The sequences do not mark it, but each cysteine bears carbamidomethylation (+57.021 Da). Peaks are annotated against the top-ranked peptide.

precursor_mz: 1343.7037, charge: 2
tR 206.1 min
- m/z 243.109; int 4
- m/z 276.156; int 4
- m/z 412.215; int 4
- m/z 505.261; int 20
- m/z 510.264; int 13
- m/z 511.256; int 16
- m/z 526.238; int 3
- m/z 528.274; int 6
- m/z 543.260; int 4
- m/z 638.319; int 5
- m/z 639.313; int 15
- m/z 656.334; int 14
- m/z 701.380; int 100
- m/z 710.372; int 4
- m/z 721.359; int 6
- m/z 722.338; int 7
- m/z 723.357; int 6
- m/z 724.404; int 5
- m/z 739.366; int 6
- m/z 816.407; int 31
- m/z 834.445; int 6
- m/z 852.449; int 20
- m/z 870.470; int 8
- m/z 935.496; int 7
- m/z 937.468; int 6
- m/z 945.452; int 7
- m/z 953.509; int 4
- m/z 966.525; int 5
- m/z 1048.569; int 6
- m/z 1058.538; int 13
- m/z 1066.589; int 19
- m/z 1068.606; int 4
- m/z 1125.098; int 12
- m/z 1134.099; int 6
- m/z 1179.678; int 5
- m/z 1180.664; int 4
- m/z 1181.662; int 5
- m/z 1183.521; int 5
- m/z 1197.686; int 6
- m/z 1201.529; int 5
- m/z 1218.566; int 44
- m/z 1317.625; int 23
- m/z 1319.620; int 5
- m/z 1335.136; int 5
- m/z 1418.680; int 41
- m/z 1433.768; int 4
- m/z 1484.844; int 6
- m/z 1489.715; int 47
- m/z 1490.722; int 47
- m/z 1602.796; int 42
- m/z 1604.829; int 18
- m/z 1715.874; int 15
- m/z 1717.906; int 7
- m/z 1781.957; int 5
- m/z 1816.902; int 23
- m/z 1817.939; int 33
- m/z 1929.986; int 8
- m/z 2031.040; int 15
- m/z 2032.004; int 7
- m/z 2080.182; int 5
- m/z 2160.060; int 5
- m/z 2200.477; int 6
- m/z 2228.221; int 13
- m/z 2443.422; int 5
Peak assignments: 243.109 = int GAN, 276.156 = y2, 505.261 = y4, 510.264 = b6-H2O, 511.256 = b6-NH3, 528.274 = b6, 638.319 = b7-H2O, 639.313 = b7-NH3, 656.334 = b7, 701.380 = y6, 739.366 = b8-H2O, 816.407 = y7, 852.449 = b9-H2O, 870.470 = b9, 945.452 = y8, 953.509 = b10-H2O, 1058.538 = y9, 1066.589 = b11-H2O, 1179.678 = b12-H2O, 1180.664 = b12-NH3, 1181.662 = b12-NH3 13C, 1197.686 = b12, 1201.529 = y10-NH3, 1218.566 = y10, 1317.625 = y11, 1418.680 = y12, 1489.715 = y13, 1490.722 = y13 13C, 1602.796 = y14, 1715.874 = y15, 1816.902 = y16, 1929.986 = y17, 2031.040 = y18
Ranking:
* TLGANAQTLTLLATVCLEDPVTQEK [almost certain]
Modifications: only the fixed ones; Formula: C115H196N30O41S; Error: +1.2 ppm; Matched intensity: 74%; Protein match: Anaphase-promoting complex subunit 7 (ANAPC7, Q9UJX3); Order not fixed by the main ion series: T1-A6, P20-V21, T22-Q23, E24-K25

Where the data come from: Species of origin: Homo sapiens. Experimental condition: strain: K562; treatment: none (nuclear proteome); extract: nuclear extract, FASP digest; method: label-free, SAX fractionation; fraction: SAX pH 3. The protease used was trypsin. Fragmented using HCD.